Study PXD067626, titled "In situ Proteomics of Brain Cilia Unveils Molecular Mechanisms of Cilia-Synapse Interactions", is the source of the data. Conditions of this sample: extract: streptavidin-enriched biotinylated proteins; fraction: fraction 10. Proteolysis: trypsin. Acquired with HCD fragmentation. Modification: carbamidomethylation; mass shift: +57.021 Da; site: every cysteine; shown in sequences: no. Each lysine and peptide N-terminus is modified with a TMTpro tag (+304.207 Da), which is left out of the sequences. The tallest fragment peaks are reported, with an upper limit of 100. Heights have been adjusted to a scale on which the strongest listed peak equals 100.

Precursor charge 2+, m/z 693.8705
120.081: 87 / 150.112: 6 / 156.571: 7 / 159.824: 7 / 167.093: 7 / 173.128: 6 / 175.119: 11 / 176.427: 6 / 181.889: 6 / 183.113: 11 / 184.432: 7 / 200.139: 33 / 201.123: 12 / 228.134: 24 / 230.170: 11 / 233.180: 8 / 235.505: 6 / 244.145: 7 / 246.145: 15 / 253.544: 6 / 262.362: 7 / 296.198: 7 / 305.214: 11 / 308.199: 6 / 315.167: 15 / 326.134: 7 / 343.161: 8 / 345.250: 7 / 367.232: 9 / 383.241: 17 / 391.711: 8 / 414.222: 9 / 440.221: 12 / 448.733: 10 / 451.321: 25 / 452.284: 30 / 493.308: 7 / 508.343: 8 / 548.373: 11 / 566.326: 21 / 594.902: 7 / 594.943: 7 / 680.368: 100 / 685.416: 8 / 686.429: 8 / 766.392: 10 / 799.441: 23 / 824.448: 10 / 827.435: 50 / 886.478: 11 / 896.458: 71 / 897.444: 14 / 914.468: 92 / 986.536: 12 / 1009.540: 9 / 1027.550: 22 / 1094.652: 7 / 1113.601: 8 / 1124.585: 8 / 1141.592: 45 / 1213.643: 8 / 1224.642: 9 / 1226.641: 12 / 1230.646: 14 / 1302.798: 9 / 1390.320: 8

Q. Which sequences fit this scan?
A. FNNFSLNLN
Match probability: 0.99

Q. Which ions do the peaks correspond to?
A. {"246.15": "y2", "452.28": "b1", "566.33": "b2", "680.37": "b3", "827.44": "b4", "914.47": "b5", "1027.55": "b6", "1141.59": "b7", "228.13": "y2-H2O", "343.16": "y3-NH3", "896.46": "b5-H2O", "897.44": "b5-NH3", "1009.54": "b6-H2O", "799.44": "a4", "886.48": "a5", "1113.60": "a7", "173.13": "SL-CO internal", "183.11": "SL-H2O internal", "201.12": "SL internal", "315.17": "SLN internal", "120.08": "imm(F)", "305.21": "intact tag"}

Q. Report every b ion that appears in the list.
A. b1, b2, b3, b4, b5, b6 and b7.

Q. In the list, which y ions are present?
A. y2.

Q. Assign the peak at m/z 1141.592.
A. m/z 1141.592 corresponds to b7, i.e. the first 7 residues (FNNFSLN), charge 1+.